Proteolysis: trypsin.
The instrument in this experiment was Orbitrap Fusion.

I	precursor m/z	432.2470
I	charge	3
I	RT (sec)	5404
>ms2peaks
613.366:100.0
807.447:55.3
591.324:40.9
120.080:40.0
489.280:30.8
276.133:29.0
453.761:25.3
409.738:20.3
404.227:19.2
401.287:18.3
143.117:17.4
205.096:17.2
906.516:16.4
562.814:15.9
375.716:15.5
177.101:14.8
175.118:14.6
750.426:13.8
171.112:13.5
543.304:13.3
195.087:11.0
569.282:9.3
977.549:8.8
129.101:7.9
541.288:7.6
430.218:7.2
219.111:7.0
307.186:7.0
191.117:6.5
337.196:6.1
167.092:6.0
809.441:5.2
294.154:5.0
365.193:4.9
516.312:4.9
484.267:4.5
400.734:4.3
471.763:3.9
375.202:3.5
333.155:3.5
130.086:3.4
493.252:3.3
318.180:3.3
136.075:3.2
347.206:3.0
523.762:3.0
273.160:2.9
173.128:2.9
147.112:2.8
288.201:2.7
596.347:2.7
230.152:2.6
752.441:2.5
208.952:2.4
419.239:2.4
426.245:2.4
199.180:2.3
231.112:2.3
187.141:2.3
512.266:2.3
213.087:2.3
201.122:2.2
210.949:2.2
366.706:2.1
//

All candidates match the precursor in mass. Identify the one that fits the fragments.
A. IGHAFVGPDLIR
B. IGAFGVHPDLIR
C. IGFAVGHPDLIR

IGFAVGHPDLIR (C).

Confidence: 99%
Fragment matches: immonium F (120.080), a2 (143.117), int. GH-CO (167.092), b2 (171.112), y1 (175.118), int. GF-CO (177.101), int. FA-CO (191.117), int. GH (195.087), int. GF (205.096), int. PD (213.087), int. FA (219.111), int. GFA (276.133), y2 (288.201), int. VGH (294.154), y5++ (307.186), b3 (318.180), int. AVGH (365.193), y6-H2O++ (366.706), int. GFAV (375.202), y6++ (375.716), y3 (401.287), y7++ (404.227), parent-H2O+++ (426.245), y8++ (453.761), y9++ (489.280), y4 (516.312), y10++ (562.814), y11++ (591.324), y5-NH3 (596.347), y5 (613.366), y6 (750.426), y7 (807.447), y8 (906.516), y9 (977.549)